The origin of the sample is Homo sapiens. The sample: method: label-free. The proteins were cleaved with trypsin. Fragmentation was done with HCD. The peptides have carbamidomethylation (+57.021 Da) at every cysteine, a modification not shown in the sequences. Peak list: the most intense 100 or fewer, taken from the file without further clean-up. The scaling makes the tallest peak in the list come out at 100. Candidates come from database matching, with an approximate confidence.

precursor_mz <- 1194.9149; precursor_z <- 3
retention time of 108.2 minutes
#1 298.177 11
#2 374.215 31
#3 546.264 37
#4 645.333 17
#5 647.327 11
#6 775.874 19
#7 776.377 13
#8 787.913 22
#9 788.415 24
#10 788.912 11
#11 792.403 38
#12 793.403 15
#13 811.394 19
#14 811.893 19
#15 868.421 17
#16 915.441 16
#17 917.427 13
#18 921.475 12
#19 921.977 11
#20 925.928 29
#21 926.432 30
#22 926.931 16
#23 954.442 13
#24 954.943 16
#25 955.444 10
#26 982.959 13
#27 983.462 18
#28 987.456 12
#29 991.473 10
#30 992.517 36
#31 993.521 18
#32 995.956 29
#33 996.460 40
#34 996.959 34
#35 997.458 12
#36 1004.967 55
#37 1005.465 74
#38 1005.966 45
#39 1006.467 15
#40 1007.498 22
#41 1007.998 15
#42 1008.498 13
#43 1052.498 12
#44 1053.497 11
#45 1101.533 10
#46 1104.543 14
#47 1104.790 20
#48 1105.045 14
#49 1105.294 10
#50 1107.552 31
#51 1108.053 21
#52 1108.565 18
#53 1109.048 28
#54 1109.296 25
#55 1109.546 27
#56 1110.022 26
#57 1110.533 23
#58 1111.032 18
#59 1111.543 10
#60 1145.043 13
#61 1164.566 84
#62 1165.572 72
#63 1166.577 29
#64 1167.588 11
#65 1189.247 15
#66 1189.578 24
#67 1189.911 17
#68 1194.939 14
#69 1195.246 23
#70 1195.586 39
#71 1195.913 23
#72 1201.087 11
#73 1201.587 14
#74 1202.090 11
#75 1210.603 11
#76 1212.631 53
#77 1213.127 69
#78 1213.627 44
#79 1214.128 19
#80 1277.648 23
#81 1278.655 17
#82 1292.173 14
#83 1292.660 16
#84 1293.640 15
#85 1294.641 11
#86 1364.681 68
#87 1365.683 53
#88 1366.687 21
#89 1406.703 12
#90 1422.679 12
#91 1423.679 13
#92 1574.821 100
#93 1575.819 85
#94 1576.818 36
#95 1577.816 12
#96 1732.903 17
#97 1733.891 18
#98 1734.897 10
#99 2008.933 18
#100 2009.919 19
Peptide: KPVTGMWDHLQEQANDGTPISIGDSIFVGDAAGR
Certainty: almost certain
Molecular formula: C155H240N44O52S | Precursor mass error: +0.6 ppm | Share of listed intensity explained: 70% | From protein: Bifunctional polynucleotide phosphatase/kinase (PNKP, Q96T60) | Residues: 260-293
Fragment ions: 1574.821 [y16], 1575.819 [y16 iso1], 1164.566 [y12], 1005.465 [b18^2 iso1], 1165.572 [y12 iso1], 1364.681 [y14], 1004.967 [b18^2], 1365.683 [y14 iso1], 1005.966 [b18^2 iso2], 996.460 [b18-NH3^2], 792.403 [y8], 546.264 [y6], 1576.818 [y16 iso2], 992.517 [y10], 996.959 [b18-NH3^2 iso1], 374.215 [y4], 1107.552 [y11], 926.432 [b16^2 iso1], 925.928 [b16^2], 995.956 [b18-H2O^2], 1166.577 [y12 iso2], 1110.022 [b20^2], 1189.578 [prec-NH3^3 iso1], 788.415 [y16^2 iso1], 1277.648 [y13], 787.913 [y16^2], 1366.687 [y14 iso2], 775.874 [b13^2], 811.394 [b14^2], 811.893 [b14^2 iso1], 993.521 [y10 iso1], 1108.565 [y11 iso1], 2008.933 [b18], 868.421 [b15^2], 1278.655 [y13 iso1], 645.333 [y7], 1189.911 [prec-NH3^3 iso2], 1732.903 [y18], 915.441 [b8], 926.931 [b16^2 iso2], 954.943 [b17^2 iso1], 1006.467 [b18^2 iso3], 1293.640 [b11], 793.403 [y8 iso1], 1189.247 [prec-NH3^3], 1201.587 [b22-H2O^2 iso1], 954.442 [b17^2], 776.377 [b13^2 iso1], 917.427 [b16-NH3^2], 1423.679 [b12 iso1], 1422.679 [b12], 997.458 [b18-NH3^2 iso2], 1052.498 [b9], 1577.816 [y16 iso3], 647.327 [b11^2], 298.177 [int(PVT)], 1202.090 [b22-H2O^2 iso2], 1201.087 [b22-H2O^2], 788.912 [y16^2 iso2], 1053.497 [b9 iso1], 1167.588 [y12 iso3], 1294.641 [b11 iso1], 955.444 [b17^2 iso2]